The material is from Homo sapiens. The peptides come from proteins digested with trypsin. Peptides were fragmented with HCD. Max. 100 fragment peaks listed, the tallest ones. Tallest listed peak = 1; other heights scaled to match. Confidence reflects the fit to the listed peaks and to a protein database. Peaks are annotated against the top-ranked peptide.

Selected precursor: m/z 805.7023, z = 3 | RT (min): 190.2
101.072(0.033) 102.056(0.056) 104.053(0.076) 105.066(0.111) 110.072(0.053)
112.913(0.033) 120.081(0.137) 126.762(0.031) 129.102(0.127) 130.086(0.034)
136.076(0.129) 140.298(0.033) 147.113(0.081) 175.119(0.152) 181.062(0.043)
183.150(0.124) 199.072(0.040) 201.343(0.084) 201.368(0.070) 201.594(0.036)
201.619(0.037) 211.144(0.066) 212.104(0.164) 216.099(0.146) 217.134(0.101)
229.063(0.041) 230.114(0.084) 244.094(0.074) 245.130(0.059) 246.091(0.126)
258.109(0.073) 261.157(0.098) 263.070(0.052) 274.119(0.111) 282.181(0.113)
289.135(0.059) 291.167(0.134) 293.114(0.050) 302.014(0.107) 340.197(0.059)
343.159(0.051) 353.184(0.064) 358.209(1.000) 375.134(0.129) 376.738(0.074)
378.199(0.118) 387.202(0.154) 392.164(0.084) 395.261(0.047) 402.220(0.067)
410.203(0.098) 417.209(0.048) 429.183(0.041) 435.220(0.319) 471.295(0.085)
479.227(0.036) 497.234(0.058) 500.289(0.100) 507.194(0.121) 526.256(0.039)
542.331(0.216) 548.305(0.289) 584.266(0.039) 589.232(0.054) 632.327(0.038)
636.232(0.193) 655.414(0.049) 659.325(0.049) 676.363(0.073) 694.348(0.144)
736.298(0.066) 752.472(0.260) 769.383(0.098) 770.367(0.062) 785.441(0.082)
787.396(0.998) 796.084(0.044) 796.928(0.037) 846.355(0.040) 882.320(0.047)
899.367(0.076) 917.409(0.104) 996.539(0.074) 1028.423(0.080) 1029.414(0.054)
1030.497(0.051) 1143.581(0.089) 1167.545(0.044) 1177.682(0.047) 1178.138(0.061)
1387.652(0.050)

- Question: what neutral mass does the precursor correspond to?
  Multiplying (m/z − 1.00728) by 3 gives a neutral mass of 2414.085 Da.

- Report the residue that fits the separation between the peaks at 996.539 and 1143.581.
  The gap comes to 147.042. The residue that fits is methionine (M) with oxidation, residue mass 147.035.

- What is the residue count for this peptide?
  Residues: 20.

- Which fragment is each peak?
  147.113: y(1)+ +K | 261.157: y(2)+ +N | 358.209: y(3)+ +P | 471.295: y(4)+ +I | 542.331: y(5)+ +A | 655.414: y(6)+ +I | 752.472: y(7)+ +P | 376.738: y(7)++ | 996.539: y(9)+ +DE | 1143.581: y(10)+ +M(+15.99) | 694.348: y(12)++ +PF | 246.091: b(2)+ +MN | 375.134: b(3)+ +E | 589.232: b(5)+ +VD | 736.298: b(6)+ +F | 899.367: b(7)+ +Y | 1028.423: b(8)+ +E | 129.102: y(1)-H2O+ | 130.086: y(1)-NH3+ | 340.197: y(3)-H2O+ | 229.063: b(2)-NH3+ | 282.181: internal PIA | 343.159: internal NEV | 392.164: internal PFM(+15.99) | 507.194: internal PFM(+15.99)D | 636.232: internal PFM(+15.99)DE | 102.056: imm(E) | 104.053: imm(M) | 120.081: imm(F) | 136.076: imm(Y)

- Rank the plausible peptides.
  {"MNEVDFYEPFM(+15.99)DEPIAIPNK": "98%"}

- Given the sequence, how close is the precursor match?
  Calculated m/z 805.7010 implies an error of +1.7 ppm.

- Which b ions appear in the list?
  b2, b3, b5, b6, b7 and b8.